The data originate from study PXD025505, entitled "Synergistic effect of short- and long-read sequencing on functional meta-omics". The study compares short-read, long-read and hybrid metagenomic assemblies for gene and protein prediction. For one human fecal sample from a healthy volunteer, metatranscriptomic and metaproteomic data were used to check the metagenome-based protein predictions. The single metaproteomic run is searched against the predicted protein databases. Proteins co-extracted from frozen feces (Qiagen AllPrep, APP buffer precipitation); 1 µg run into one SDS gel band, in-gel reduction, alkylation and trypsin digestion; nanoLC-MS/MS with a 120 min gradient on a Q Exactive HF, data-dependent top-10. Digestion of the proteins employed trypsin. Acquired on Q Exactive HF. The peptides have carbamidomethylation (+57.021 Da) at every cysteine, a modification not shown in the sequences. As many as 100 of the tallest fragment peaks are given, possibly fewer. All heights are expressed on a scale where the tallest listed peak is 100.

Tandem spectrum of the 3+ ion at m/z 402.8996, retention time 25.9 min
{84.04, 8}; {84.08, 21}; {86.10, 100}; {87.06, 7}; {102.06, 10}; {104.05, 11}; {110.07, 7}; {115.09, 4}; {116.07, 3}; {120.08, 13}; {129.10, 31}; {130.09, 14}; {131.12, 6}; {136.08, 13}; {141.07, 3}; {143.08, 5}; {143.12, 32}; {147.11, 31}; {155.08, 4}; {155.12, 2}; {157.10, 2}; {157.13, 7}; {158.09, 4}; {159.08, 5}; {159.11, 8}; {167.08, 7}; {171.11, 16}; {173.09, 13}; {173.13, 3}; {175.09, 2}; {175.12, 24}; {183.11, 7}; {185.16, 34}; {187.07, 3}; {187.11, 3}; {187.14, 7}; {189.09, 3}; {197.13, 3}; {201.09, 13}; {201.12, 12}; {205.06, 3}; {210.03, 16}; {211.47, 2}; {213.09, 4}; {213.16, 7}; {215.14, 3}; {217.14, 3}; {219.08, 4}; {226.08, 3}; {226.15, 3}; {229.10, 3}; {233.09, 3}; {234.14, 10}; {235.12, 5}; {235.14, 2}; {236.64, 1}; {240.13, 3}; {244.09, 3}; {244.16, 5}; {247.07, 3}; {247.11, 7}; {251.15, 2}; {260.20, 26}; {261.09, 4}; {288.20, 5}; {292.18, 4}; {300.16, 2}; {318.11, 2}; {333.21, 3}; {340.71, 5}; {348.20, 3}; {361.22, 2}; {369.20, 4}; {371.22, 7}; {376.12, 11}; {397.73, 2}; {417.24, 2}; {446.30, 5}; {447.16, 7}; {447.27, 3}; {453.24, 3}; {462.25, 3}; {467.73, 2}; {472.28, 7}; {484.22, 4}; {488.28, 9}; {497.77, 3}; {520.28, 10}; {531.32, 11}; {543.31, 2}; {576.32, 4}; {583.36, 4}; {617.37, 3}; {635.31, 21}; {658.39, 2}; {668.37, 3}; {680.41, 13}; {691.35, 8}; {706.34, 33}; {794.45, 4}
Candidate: LVAENPHLVSK, probability 0.99
Modifications: none | Explained intensity: 40% | Measured neutral mass: 1205.677 Da | Cleavage: one end was not made by the enzyme | Order taken from the database: L1-V2
Peaks accounted for: 84.04 imm. E-18 | 84.08 imm. K-17 | 86.10 imm. L/I | 87.06 imm. N | 102.06 imm. E | 110.07 imm. H | 129.10 y1-18 | 130.09 y1-17 | 147.11 y1 | 185.16 a2 | 213.16 b2 | 215.14 y4-17^2+ | 234.14 y2 | 292.18 y5^2+ | 300.16 internal VAE | 333.21 y3 | 340.71 y6^2+ | 348.20 internal PHL | 397.73 y7^2+ | 446.30 y4 | 447.27 internal PHLV | 453.24 y8-18^2+ | 462.25 y8^2+ | 497.77 y9^2+ | 583.36 y5 | 680.41 y6 | 794.45 y7